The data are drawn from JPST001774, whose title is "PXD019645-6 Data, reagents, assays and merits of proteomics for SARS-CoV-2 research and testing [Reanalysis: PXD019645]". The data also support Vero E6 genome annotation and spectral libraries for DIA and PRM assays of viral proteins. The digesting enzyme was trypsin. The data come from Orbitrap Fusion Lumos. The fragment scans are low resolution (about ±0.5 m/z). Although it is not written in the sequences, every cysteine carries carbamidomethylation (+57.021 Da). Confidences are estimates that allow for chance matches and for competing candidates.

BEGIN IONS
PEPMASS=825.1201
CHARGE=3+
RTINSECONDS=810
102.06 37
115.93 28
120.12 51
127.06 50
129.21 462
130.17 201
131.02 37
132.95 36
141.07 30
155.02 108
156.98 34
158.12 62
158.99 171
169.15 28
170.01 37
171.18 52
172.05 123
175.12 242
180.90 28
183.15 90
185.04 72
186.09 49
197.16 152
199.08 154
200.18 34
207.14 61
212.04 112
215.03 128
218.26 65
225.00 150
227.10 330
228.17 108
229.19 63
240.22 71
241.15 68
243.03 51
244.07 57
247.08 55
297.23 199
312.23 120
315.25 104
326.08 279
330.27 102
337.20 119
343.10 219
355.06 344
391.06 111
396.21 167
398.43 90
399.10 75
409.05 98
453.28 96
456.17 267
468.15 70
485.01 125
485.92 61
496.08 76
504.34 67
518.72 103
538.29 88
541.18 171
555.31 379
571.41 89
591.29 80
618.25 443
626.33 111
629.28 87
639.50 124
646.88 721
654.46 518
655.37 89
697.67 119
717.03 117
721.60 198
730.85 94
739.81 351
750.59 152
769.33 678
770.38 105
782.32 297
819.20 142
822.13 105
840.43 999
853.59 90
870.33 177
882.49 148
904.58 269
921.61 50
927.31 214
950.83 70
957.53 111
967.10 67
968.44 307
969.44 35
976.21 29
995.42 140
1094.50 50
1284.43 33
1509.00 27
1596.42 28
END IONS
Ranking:
1. [Gln->pyro-Glu]-QLSPEKSEIWGPGLKADVVLPAR (0.99)
PTMs: cyclisation to pyroglutamate on the N-terminus | Formula: C113H181N29O33 | Explained intensity: 54% | Precursor neutral mass: 2472.338 Da
What each peak is:
y_1-H2O	156.98
imm. W	158.99
y_3²⁺	172.05
y_1	175.12
b_2	225.00
y_3-NH3	326.08
y_3	343.10
b_4-H2O	391.06
b_4	409.05
y_4	456.17
y_9²⁺	485.01
y_5-NH3 or b_5	538.29
y_10²⁺	541.18
y_5	555.31
b_10²⁺	591.29
y_12²⁺	618.25
y_13²⁺	646.88
y_6	654.46
y_6 M+1	655.37
y_20³⁺	721.60
y_14-H2O²⁺	730.85
y_14²⁺	739.81
y_21³⁺	750.59
y_7	769.33
y_7 M+1	770.38
parent-H2O³⁺	819.20
y_8	840.43
b_8	882.49
y_17²⁺	904.58
y_9 or y_18²⁺	968.44
b_9	995.42